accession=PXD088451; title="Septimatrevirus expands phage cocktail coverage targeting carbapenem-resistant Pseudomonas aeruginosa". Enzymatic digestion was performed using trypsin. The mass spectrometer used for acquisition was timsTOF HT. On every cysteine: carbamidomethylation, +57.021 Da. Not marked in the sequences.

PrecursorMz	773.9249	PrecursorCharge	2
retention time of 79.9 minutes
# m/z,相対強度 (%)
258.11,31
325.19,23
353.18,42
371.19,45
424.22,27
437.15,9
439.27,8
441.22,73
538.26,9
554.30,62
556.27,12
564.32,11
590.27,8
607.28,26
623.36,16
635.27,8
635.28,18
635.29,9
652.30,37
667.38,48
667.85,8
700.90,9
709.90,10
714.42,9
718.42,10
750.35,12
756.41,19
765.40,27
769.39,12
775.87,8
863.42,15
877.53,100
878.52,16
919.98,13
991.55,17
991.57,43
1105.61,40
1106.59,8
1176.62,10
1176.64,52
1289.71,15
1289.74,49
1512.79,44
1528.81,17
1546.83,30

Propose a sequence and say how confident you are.
EQIANNPILLYMK, 0.99

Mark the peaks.
y7	877.53
y3	441.22
y4	554.30
y10	1176.64
y11	1289.74
y5	667.38
b3	371.19
y8	991.57
b3-H2O	353.18
y9	1105.61
b6-H2O	652.30
b2	258.11
parent	1546.83
parent-NH3++	765.40
b4-H2O	424.22
internal NPI	325.19
b8-NH3	863.42
b5	556.27
b7-NH3	750.35
b5-H2O	538.26
y7++	439.27

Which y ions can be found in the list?
y3, y4, y5, y7, y8, y9, y10 and y11.

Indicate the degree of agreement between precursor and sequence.
Calculation gives m/z 773.9185, hence an error of +8.2 ppm.